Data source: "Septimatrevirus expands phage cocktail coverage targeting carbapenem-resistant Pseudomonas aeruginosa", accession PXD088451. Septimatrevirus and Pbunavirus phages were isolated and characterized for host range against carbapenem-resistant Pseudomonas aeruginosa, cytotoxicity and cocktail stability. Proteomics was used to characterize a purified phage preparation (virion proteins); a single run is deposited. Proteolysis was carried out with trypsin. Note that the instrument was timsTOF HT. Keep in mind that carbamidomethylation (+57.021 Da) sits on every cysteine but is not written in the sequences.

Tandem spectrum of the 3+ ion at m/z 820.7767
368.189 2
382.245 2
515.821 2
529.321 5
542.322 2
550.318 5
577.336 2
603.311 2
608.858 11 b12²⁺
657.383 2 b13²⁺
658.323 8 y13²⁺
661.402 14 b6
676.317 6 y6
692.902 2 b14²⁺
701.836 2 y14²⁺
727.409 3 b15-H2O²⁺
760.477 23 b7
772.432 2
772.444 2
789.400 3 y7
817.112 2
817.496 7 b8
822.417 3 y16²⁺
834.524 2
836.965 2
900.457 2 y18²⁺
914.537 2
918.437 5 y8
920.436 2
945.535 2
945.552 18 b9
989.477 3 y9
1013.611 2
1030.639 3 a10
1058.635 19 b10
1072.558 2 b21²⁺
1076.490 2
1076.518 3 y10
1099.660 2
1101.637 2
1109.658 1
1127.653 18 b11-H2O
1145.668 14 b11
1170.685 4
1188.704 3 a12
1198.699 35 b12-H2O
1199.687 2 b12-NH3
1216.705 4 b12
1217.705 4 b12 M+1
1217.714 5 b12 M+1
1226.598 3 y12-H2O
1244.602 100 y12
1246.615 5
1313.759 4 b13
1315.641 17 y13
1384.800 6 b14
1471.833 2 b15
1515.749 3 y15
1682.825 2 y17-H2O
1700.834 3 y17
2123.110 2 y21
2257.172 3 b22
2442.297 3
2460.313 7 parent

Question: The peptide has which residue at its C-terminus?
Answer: Lysine, K.

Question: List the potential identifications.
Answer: LHSPLLVGQLSAPASAELDDELGK
Probability correct: 0.99

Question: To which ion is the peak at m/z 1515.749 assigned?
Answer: m/z 1515.749, ion y15, the last 15 residues (LSAPASAELDDELGK), charge 1+.